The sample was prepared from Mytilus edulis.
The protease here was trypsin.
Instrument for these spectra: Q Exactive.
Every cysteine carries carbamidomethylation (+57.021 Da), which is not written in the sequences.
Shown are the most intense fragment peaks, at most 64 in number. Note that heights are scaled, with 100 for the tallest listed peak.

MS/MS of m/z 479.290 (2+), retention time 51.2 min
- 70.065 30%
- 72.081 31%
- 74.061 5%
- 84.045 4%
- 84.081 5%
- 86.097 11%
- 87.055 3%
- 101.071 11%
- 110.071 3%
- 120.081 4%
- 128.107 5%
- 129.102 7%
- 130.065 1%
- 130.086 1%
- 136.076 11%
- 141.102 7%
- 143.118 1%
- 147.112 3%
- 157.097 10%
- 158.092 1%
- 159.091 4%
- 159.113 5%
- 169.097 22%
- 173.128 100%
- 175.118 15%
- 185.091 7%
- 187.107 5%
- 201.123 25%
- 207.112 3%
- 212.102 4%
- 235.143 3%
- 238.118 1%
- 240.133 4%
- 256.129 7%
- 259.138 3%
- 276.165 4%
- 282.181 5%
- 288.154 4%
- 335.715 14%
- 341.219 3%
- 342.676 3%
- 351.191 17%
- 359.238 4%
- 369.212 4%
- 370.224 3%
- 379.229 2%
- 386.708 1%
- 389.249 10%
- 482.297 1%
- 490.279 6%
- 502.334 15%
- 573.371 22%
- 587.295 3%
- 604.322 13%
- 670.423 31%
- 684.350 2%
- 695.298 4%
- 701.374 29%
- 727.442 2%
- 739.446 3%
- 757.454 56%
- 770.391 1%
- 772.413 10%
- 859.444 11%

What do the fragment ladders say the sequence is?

The precursor at m/z 479.290 with charge 2+ has a neutral mass of 956.565 Da.

Series: y; read from: C-terminus; start: water plus a proton (19.018):
y1 175.118: +156.100 = R
y2 276.165: +101.047 = T
y3 389.249: +113.084 = L/I
y4 502.334: +113.085 = L/I
y5 573.371: +71.037 = A
y6 670.423: +97.052 = P
y7 757.454: +87.031 = S
What is left from the last y ion to MH+: 200.12 = maybe L/I + S, or T + V; order not shown

b ladder from the N-terminus, baseline proton = 1.007:
b2 201.123: +200.116 = maybe L/I + S, or T + V; order not shown
b3 288.154: +87.031 = S

So far the sequence reads [200.116]SPALLTR, with masses in place of the unread parts. Leu and Ile weigh the same, so both are written L.

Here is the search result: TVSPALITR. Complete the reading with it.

TV weighs 200.116, for the gap of 200.116.
The peptide's calculated mass is 956.565 Da.

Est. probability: 99%
Peak labels: 70.065: immonium P, 72.081: immonium V, 74.061: a1, 86.097: immonium L/I, 141.102: int(PA-CO), 157.097: int(SP-CO), 158.092: y1-NH3, 159.113: int(VS-CO), 169.097: int(PA), 173.128: a2, 175.118: y1, 185.091: int(SP), 187.107: int(VS), 201.123: b2, 238.118: int(SPA-H2O), 256.129: int(SPA), 259.138: y2-NH3, 276.165: y2, 282.181: int(PAL), 288.154: b3, 335.715: y6(2+), 369.212: int(SPAL), 370.224: y7-H2O(2+), 379.229: y7(2+), 389.249: y3, 502.334: y4, 573.371: y5, 670.423: y6, 739.446: y7-H2O, 757.454: y7